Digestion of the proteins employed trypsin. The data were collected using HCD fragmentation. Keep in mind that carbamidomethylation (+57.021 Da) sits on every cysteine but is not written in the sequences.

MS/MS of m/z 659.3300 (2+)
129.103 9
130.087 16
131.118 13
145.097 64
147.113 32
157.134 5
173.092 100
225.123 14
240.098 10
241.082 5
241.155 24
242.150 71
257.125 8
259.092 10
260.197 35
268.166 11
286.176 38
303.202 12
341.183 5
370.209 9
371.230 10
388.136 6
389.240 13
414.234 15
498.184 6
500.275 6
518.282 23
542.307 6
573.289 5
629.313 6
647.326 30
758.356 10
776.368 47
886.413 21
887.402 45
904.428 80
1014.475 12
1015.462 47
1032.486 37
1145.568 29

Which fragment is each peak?
y1 +K: 147.113
y2 +I: 260.197
y3 +E: 389.240
y4 +E: 518.282
y5 +E: 647.326
y6 +Q[Deamidated]: 776.368
y7 +Q: 904.428
y8 +Q: 1032.486
y9 +L: 1145.568
y9^2+: 573.289
b2 +TA: 173.092
b3 +L: 286.176
b4 +Q: 414.234
y1-H2O: 129.103
y1-NH3: 130.087
y3-H2O: 371.230
y4-H2O: 500.275
y5-H2O: 629.313
y6-H2O: 758.356
y7-H2O: 886.413
y7-NH3: 887.402
y8-H2O: 1014.475
y8-NH3: 1015.462
b3-H2O: 268.166
a2: 145.097
int Q[Deamidated]E-H2O: 241.082
int LQ: 242.150
int QQ: 257.125
int Q[Deamidated]E: 259.092
int LQQ: 370.209
int Q[Deamidated]EE: 388.136

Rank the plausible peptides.
TALQQQ[Deamidated]EEEIK
Confidence in the match: 99%

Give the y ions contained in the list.
y1, y2, y3, y4, y5, y6, y7, y8 and y9.

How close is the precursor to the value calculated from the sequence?
Calculated m/z: 659.3303; error: -0.4 ppm.

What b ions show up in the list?
b2, b3 and b4.

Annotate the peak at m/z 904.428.
At m/z 904.428 the ion is y7, which denotes the last 7 residues (QQEEEIK), charge 1+.